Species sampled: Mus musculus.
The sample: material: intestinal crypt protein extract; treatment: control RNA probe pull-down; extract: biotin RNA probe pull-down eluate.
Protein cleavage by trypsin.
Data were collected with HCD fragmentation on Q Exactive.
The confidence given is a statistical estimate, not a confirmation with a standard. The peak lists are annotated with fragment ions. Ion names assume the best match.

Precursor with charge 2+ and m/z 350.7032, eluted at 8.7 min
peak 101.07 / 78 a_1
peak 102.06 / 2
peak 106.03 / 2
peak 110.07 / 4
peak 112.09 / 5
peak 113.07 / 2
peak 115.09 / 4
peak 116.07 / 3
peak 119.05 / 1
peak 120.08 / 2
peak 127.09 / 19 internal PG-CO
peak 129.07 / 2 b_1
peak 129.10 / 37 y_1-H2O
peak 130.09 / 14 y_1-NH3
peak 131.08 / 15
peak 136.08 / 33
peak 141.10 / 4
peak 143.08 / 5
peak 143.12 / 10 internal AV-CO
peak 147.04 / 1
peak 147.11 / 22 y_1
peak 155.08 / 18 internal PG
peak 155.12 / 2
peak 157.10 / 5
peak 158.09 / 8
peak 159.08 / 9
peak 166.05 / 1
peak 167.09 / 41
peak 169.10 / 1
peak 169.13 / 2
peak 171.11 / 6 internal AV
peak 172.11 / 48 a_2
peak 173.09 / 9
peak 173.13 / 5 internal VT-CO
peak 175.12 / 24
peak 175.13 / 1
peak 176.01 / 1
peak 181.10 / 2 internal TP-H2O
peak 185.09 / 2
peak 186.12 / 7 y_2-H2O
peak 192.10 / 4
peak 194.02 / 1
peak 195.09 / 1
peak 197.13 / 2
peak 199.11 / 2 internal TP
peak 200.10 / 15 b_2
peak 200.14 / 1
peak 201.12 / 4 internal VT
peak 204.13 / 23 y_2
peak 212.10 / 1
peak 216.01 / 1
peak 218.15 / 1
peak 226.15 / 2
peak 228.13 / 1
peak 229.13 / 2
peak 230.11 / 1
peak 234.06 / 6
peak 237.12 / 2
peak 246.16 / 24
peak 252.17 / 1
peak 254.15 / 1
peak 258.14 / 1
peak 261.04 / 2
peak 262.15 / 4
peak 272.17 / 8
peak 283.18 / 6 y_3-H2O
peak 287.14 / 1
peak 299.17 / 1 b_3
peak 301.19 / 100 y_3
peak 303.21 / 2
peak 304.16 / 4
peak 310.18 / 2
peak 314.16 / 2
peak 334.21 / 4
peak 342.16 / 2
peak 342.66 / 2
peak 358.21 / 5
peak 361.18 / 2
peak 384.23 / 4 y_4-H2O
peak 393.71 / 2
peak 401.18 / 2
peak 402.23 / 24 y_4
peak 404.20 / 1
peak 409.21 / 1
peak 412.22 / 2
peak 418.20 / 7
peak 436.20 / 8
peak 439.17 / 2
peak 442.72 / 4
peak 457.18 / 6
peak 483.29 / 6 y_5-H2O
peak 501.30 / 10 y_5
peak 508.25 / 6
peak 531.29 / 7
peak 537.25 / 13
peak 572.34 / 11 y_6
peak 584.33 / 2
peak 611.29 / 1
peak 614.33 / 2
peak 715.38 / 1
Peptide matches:
1) [+57.0215]-AAVTPGK, probability 90%
Modifications: carbamidomethylation on the N-terminus | Calculated monoisotopic mass: 699.3915 Da | Error: +0.4 ppm | Bond coverage: 6 of 6 | Organism: Mus musculus | Precursor neutral mass: 699.392 Da | Order not fixed by the main ion series: none